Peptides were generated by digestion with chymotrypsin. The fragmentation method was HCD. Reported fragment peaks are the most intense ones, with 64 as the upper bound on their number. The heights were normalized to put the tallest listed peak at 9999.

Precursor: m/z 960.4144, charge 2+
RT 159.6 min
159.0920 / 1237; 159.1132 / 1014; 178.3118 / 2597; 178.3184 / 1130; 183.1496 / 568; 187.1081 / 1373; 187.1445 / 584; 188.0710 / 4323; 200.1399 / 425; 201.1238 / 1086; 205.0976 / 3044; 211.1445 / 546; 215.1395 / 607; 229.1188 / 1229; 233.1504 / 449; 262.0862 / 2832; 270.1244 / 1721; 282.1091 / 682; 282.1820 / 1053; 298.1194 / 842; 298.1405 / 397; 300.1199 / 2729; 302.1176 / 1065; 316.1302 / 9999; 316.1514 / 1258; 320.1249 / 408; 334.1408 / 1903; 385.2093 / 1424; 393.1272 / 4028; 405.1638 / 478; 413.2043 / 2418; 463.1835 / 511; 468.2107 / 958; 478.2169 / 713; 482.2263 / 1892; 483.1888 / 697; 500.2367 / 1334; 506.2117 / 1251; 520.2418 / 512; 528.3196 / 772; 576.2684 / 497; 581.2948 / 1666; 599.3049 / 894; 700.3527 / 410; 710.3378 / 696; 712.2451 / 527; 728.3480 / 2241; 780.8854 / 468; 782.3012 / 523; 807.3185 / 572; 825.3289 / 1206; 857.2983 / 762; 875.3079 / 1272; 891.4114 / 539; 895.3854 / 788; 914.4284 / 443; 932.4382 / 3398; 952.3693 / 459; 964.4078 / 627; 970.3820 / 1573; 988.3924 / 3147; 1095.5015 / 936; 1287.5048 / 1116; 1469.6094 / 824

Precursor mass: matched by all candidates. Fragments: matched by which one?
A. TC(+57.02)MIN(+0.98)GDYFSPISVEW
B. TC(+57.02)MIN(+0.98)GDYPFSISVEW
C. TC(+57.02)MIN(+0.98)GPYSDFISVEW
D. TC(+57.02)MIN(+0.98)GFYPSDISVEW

Answer D: TC(+57.02)MIN(+0.98)GFYPSDISVEW.

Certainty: 0.95
Interpreted peaks: {"imm(W)": 159.0920, "int SV-CO": 159.1132, "int SV": 187.1081, "int IS": 201.1238, "y1": 205.0976, "int IN(+0.98)": 229.1188, "b2": 262.0862, "int PSD-H2O": 282.1091, "int SDI-H2O": 298.1405, "int PSD": 300.1199, "y2-H2O": 316.1302, "int SDI": 316.1514, "int N(+0.98)GF": 320.1249, "y2": 334.1408, "b3": 393.1272, "int C(+57.02)MI": 405.1638, "int PSDI": 413.2043, "int YPSD": 463.1835, "a4": 478.2169, "int N(+0.98)GFY": 483.1888, "int PSDIS": 500.2367, "b4": 506.2117, "y4": 520.2418, "int PSDISV": 599.3049, "b7-H2O": 807.3185, "b7": 825.3289, "y8-H2O": 914.4284, "y8": 932.4382, "b8-H2O": 970.3820, "b8": 988.3924, "y9": 1095.5015, "b11": 1287.5048, "b13-H2O": 1469.6094}